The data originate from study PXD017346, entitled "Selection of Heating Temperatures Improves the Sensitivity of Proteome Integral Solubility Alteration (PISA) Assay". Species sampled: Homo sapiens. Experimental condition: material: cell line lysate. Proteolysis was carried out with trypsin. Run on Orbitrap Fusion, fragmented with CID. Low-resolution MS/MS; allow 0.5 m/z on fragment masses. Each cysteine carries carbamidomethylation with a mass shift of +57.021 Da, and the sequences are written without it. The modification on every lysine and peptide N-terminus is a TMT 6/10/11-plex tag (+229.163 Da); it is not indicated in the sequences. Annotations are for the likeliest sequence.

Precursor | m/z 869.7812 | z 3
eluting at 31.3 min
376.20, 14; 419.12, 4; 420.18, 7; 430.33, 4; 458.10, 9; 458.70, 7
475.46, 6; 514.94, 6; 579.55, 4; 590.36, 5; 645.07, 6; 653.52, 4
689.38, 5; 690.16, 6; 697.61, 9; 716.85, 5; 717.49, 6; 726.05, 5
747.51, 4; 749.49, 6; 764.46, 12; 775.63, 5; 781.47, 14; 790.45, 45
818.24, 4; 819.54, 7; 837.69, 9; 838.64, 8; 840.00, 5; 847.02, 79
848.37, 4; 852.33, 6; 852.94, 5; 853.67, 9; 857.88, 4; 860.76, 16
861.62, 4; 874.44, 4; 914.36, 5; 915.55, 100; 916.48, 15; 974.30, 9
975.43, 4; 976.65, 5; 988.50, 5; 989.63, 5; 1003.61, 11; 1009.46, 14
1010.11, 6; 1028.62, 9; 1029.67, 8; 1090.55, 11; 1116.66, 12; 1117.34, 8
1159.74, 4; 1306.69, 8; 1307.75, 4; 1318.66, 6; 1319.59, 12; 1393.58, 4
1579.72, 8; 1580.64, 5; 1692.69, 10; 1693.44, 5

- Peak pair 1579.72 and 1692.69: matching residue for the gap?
  That is a gap of 112.97, so it matches leucine or isoleucine (L/I) (residue mass 113.08).

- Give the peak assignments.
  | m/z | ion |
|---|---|
| 376.20 | y1 |
| 430.33 | b2 |
| 475.46 | y2 |
| 514.94 | y7++ |
| 579.55 | y8++ |
| 590.36 | y3 |
| 689.38 | y4 |
| 697.61 | b11++ |
| 716.85 | b12-H2O++ |
| 726.05 | b12++ |
| 781.47 | b13-H2O++ |
| 790.45 | b13++ |
| 847.02 | b14++ |
| 874.44 | b6 |
| 915.55 | y6 |
| 916.48 | y6 isotope |
| 1003.61 | b7 |
| 1009.46 | b17++ |
| 1028.62 | y7 |
| 1029.67 | y7 isotope |
| 1090.55 | b8 |
| 1116.66 | b19++ |
| 1306.69 | b10 |
| 1307.75 | b10 isotope |
| 1393.58 | b11 |
| 1579.72 | b13 |
| 1580.64 | b13 isotope |
| 1692.69 | b14 |

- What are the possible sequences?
  * SLSEEVESSESGELPEVDVK: 0.99

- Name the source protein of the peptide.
  A-kinase anchor protein 11 (AKAP11, Q9UKA4), residues 1169 to 1188.